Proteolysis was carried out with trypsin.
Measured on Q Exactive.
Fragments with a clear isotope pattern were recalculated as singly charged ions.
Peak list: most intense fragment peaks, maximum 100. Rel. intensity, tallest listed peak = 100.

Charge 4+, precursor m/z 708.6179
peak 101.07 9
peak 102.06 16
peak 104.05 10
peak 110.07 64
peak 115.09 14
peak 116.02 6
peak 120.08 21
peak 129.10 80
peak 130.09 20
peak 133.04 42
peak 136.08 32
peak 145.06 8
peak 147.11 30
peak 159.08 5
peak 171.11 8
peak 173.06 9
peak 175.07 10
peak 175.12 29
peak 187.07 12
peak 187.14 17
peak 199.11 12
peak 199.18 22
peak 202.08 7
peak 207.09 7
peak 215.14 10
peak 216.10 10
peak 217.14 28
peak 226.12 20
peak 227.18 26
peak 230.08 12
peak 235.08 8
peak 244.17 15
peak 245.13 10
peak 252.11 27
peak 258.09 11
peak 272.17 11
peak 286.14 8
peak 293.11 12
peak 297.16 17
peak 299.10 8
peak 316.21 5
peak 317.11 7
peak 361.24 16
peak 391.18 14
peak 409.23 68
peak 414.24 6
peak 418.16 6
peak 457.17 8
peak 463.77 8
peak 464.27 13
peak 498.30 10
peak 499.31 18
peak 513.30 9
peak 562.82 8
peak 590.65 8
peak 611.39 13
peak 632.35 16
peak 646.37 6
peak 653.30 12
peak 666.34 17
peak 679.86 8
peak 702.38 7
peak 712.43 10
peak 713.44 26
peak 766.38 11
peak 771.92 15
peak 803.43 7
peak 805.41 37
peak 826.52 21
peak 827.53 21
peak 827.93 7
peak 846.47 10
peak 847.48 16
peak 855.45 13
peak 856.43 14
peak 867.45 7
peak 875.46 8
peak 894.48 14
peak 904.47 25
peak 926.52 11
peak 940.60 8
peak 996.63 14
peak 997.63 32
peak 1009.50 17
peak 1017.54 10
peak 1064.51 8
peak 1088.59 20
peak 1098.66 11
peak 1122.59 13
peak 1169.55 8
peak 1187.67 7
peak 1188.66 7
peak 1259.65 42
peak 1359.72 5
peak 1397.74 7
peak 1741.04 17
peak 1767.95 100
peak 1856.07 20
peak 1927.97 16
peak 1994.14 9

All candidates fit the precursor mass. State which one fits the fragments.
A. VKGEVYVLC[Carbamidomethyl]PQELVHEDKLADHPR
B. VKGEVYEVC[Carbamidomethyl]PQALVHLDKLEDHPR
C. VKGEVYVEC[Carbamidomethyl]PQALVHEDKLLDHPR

B.

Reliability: firm
Peak labels:
immonium Q 101.07
immonium E 102.06
immonium H 110.07
immonium C(cam) 133.04
immonium Y 136.08
y1 175.12
b4-17^2+ 199.11
y2 272.17
internal GEV 286.14
internal PQA 297.16
y3 409.23
b4 414.24
b5 513.30
internal PQALVH 646.37
y5 653.30
y11^2+ 679.86
y6 766.38
y13^2+ 771.92
b7 805.41
b15^2+ 855.45
y15-18^2+ 875.46
y7 894.48
b8 904.47
y8 1009.50
b9 1064.51
y9 1122.59
y10 1259.65
y15 1767.95
y16 1927.97